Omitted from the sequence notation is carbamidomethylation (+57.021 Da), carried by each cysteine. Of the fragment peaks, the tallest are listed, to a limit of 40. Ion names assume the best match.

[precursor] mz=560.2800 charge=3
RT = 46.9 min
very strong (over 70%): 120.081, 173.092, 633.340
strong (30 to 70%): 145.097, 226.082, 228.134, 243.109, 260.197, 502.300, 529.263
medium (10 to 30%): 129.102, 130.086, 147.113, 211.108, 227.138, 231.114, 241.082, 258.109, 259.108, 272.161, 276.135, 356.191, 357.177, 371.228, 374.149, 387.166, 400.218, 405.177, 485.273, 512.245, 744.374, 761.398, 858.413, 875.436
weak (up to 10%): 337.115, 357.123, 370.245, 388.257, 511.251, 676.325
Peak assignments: 147.113 y1 +K, 260.197 y2 +L, 388.257 y3 +Q, 502.300 y4 +N, 633.340 y5 +M, 761.398 y6 +Q, 875.436 y7 +N, 173.092 b2 +TA, 272.161 b3 +V, 400.218 b4 +Q, 529.263 b5 +E, 676.325 b6 +F, 129.102 y1-H2O, 130.086 y1-NH3, 370.245 y3-H2O, 371.228 y3-NH3, 485.273 y4-NH3, 744.374 y6-NH3, 858.413 y7-NH3, 511.251 b5-H2O, 145.097 a2, 228.134 VQ internal, 243.109 QN internal, 258.109 QE internal, 276.135 FQ internal, 356.191 NQL internal, 357.177 VQE internal, 374.149 NQM internal, 387.166 QEF-H2O internal, 405.177 QEF internal, 120.081 immonium F
Plausible peptides:
* TAVQEFQNQMNQLK (confidence 99%)
PTMs: none
Chemical formula: C71H115N21O24S
Error: +2.2 ppm
Explained intensity: 88%
From protein: Torsin-1A-interacting protein 1 (TOR1AIP1, Q5JTV8)
Protein positions: 363-376
Stretches of unproven order: T1-A2

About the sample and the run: Sample origin: Homo sapiens. Precursors were fragmented using HCD.